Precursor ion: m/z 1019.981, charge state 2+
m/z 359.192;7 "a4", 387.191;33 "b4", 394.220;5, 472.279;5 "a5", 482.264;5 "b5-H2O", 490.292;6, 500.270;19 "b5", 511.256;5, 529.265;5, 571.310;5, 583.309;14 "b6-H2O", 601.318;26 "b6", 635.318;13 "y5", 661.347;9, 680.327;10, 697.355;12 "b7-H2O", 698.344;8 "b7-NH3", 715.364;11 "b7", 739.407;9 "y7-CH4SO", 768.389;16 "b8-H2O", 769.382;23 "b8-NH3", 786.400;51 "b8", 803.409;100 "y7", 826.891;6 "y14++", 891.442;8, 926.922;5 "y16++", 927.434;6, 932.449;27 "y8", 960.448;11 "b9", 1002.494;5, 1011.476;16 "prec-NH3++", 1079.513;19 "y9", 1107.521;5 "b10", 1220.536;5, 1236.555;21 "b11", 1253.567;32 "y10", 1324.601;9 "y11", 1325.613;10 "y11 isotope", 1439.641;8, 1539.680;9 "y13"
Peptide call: SVAEITNAC(pam)FEPANQM(ox)VK 0.95
PTMs: propionamide on C9 and oxidation on M16; Elemental formula: C86H139N23O30S2; Theoretical neutral mass: 2037.9500 Da; Matched intensity: 87%; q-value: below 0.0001; Termini: one end was not made by the enzyme; Order taken from the database: S1-V2, A3-E4, P12-A13, N14-K18

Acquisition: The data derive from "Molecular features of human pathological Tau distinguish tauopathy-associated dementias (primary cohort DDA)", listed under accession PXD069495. Taxonomy: Homo sapiens. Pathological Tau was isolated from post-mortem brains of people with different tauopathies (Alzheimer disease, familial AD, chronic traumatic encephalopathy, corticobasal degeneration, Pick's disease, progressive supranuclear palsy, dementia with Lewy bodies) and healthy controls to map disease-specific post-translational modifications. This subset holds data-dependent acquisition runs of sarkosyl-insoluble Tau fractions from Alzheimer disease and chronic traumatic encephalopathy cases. Experimental condition: material: cerebral cortex; clinical group: Alzheimer disease; extract: sarkosyl-insoluble fraction. Digest: trypsin. Instrument of acquisition: timsTOF Pro.